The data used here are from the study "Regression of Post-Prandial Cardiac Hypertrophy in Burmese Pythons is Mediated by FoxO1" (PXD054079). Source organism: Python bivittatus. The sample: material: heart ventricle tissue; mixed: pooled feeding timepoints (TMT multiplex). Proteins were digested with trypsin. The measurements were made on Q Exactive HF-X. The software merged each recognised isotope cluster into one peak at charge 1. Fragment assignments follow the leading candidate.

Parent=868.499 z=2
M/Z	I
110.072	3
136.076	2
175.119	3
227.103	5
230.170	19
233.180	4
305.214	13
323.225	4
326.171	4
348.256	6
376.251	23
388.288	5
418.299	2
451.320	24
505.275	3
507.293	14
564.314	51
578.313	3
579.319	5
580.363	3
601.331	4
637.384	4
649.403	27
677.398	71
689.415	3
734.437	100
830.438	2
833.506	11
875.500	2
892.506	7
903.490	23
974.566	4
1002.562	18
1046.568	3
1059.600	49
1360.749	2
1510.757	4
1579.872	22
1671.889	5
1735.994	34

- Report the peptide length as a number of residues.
  Residues: 11.

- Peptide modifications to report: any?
  Modified: yes (a TMTpro tag on the N-terminus and a TMTpro tag on K11).

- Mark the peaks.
  227.103 int. PE
305.214 tag ion
326.171 int. PEV
348.256 a1
376.251 b1
451.320 y1
507.293 b2
564.314 b3
580.363 y2
637.384 y3
649.403 a4
677.398 b4
734.437 y4
833.506 y5
875.500 a6
903.490 b6
974.566 a7
1002.562 b7
1059.600 y7
1360.749 y10
1735.994 precursor

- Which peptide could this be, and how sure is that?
  [+304.2071]-AMGIPEVPGEK[+304.2071], 99%